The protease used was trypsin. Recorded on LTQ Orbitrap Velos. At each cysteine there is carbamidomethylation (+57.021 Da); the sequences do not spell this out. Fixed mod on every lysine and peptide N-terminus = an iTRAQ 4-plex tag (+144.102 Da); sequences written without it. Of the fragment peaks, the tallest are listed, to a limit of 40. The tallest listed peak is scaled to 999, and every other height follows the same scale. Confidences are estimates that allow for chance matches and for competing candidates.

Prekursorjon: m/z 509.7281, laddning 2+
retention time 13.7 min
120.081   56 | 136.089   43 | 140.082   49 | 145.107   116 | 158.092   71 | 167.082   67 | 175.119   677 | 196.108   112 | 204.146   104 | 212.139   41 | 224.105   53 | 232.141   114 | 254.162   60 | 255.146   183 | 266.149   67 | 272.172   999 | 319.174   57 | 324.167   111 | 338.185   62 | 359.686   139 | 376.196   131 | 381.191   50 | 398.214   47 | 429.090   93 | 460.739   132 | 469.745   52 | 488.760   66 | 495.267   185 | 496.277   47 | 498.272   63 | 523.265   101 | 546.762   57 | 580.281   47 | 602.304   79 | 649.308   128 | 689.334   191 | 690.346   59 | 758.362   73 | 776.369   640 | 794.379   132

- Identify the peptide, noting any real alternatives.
  SSGFGS(+79.97)PR, probability 99%

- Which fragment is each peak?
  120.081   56 imm(F) | 136.089   43 n/a | 140.082   49 n/a | 145.107   116 whole tag | 158.092   71 y1-NH3 | 167.082   67 n/a | 175.119   677 y1 | 196.108   112 n/a | 204.146   104 a1 | 212.139   41 n/a | 224.105   53 n/a | 232.141   114 b1 | 254.162   60 y2-H2O | 255.146   183 y2-NH3 | 266.149   67 n/a | 272.172   999 y2 | 319.174   57 b2 | 324.167   111 n/a | 338.185   62 n/a | 359.686   139 n/a | 376.196   131 b3 | 381.191   50 n/a | 398.214   47 y4-H3PO4 | 429.090   93 n/a | 460.739   132 precursor-H3PO4++ | 469.745   52 n/a | 488.760   66 n/a | 495.267   185 a4 | 496.277   47 a4 13C | 498.272   63 n/a | 523.265   101 b4 | 546.762   57 n/a | 580.281   47 b5 | 602.304   79 y6-H3PO4 | 649.308   128 b6-H3PO4 | 689.334   191 y7-H3PO4 | 690.346   59 y7-H3PO4 13C | 758.362   73 n/a | 776.369   640 n/a | 794.379   132 n/a

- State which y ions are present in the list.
  y1 and y2.

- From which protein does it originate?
  Pleckstrin homology domain-containing family G member 3 (PLEKHG3, A1L390), residues 626 to 633.

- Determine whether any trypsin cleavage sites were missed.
  Missed sites: 0.

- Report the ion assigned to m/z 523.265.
  The signal at m/z 523.265 is annotated b4: the first 4 residues (SSGF), charge 1+.